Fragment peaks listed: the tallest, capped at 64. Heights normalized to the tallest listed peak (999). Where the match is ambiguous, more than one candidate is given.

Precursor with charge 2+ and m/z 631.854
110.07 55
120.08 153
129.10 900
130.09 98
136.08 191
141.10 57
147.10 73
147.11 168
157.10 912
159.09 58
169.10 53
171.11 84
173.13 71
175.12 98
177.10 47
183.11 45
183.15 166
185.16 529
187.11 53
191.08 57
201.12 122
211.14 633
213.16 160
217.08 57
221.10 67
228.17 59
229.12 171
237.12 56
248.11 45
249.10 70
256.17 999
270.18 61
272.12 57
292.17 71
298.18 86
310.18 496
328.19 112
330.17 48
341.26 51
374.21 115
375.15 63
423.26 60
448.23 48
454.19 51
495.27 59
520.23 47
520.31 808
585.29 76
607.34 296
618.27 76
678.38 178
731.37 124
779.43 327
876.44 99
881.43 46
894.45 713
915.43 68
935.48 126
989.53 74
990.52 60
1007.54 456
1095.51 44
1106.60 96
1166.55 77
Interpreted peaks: a(2) at 129.10; y(1)-NH3 at 130.09; immonium Y at 136.08; y(1) at 147.11; b(2) at 157.10; PI-CO internal at 183.15; VL-CO internal at 185.16; LN(+0.98)-CO internal at 201.12; PI internal at 211.14; VL internal at 213.16; N(+0.98)T internal at 217.08; a(3) at 228.17; LN(+0.98) internal at 229.12; b(3) at 256.17; y(2)-H2O at 292.17; SPI internal at 298.18; y(2) at 310.18; VLN(+0.98) internal at 328.19; LN(+0.98)T internal at 330.17; PIY internal at 374.21; N(+0.98)TAS internal at 375.15; y(3) at 423.26; y(9)-H2O²⁺ at 495.27; y(4) at 520.31; y(5) at 607.34; y(6) at 678.38; y(7) at 779.43; y(8)-H2O at 876.44; y(8) at 894.45; y(9)-H2O at 989.53; y(9)-NH3 at 990.52; y(9) at 1007.54; y(10) at 1106.60
What it could be:
* GVVLN(+0.98)TASPIYK - 0.99
Modified residues: deamidation on N5
Share of listed intensity explained: 82%
Bond coverage: 10 of 11
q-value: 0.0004
Observed mass: 1261.693 Da
Order not fixed by the main ion series: G1-V2

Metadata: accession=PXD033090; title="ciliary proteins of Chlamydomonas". In terms of species, the sample is from Chlamydomonas reinhardtii. Sample conditions: strain: 21gr (CC-1690, mt+); genotype: wild type; material: cilia. Proteins were subjected to digestion with trypsin. Instrument used: Q Exactive HF. Fragmentation used: HCD.